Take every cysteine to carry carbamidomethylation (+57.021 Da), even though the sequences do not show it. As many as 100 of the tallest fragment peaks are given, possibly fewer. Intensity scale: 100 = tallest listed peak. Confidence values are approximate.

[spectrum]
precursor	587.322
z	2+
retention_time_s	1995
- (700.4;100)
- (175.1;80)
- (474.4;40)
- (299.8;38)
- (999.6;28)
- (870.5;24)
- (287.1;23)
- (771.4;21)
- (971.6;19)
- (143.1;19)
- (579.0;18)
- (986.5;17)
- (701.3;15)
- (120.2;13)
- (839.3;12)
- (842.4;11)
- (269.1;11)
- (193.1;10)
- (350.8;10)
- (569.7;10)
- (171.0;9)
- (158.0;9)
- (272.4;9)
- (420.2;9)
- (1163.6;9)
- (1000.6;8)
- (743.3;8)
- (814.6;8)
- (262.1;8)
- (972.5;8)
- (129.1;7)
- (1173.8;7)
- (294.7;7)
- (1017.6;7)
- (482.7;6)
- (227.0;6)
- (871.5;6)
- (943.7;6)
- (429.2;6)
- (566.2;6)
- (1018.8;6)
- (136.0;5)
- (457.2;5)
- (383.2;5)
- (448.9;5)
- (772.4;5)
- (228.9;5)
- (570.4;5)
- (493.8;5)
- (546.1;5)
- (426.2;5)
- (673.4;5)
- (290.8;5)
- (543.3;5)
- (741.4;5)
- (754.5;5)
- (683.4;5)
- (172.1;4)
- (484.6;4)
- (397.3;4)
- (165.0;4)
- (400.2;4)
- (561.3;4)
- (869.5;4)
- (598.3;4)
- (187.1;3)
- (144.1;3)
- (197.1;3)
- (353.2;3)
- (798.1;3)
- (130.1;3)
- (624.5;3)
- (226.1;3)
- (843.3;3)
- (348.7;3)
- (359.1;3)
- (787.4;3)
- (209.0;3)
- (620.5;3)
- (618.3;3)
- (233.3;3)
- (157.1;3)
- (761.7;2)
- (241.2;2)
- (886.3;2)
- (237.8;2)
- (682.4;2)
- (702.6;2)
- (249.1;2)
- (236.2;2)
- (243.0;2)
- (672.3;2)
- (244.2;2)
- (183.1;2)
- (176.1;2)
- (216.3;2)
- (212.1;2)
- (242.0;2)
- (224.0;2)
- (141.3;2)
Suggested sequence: GLFRPEAVER
Confidence in the match: 99%
Other possibilities: none found
Elemental formula: C52H84N16O15
Monoisotopic mass: 1172.6302 Da
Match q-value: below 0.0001
Species: Mycolicibacterium smegmatis
Order taken from the database: G1-L2, F3-R4, P5-A7
Ions assigned:
120.2 imm(F)
143.1 a2+
157.1 y1-H2O+
158.0 y1-NH3+
171.0 b2+
175.1 y1+
287.1 y2-NH3+
350.8 y6++ or b6++
474.4 b4+ or y4+
700.4 y6+
701.3 y6+ 13C
754.5 b7-NH3+
771.4 b7+
772.4 b7+ 13C
870.5 b8+
871.5 b8+ 13C
971.6 a9+
986.5 y8-NH3+
999.6 b9+
1000.6 b9+ 13C

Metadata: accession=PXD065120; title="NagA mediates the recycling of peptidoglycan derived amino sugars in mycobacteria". This sample is of Mycolicibacterium smegmatis origin. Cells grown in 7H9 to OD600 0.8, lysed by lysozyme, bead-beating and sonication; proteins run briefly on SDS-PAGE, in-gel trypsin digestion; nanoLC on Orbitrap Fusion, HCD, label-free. The sample: material: whole cells; medium: Middlebrook 7H9; time: mid-exponential phase (OD600 0.8); genotype: nagA deletion mutant. Proteins were proteolysed with trypsin. Recorded on Orbitrap Fusion. MS2 resolution: low (0.5 m/z tolerance).